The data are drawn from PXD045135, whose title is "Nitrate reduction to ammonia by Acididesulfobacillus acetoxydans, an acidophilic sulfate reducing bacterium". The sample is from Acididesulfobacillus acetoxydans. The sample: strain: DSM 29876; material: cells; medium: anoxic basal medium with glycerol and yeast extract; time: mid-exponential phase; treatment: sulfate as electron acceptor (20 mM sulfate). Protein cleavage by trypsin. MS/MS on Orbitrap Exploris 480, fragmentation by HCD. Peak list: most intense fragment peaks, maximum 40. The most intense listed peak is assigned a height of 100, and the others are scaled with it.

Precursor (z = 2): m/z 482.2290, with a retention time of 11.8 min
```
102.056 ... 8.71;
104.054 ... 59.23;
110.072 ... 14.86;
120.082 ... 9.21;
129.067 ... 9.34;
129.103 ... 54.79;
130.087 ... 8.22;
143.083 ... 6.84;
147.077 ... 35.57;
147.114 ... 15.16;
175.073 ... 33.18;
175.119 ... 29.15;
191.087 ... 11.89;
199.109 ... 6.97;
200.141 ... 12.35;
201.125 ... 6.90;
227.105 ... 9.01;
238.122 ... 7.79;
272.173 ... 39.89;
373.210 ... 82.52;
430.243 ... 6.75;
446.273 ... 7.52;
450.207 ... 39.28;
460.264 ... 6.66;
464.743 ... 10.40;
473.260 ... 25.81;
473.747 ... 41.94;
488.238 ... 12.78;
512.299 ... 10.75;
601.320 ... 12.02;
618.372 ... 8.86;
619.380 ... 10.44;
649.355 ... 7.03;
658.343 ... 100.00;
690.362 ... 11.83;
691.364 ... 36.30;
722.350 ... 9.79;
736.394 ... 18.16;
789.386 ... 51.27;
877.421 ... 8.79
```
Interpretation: SSMGLDPEK
ID confidence: 0.99
Modified residues: none; Theoretical neutral mass: 962.4379 Da; Mass error: +5.8 ppm; Matched intensity: 55%; Backbone bonds with an ion: 6 of 8; From protein: NADH-quinone oxidoreductase subunit I (nuoI, A0A8S0W9L9); Organism: Acididesulfobacillus acetoxydans; Residues whose order the peaks leave open: P7-E8
Annotation:
imm E	102.06
imm M	104.05
y1-H2O	129.10
y1-NH3	130.09
a2	147.08
y1	147.11
b2	175.07
internal PE-CO	199.11
internal PE	227.11
y3	373.21
y4	488.24
y5	601.32
y6	658.34
y7	789.39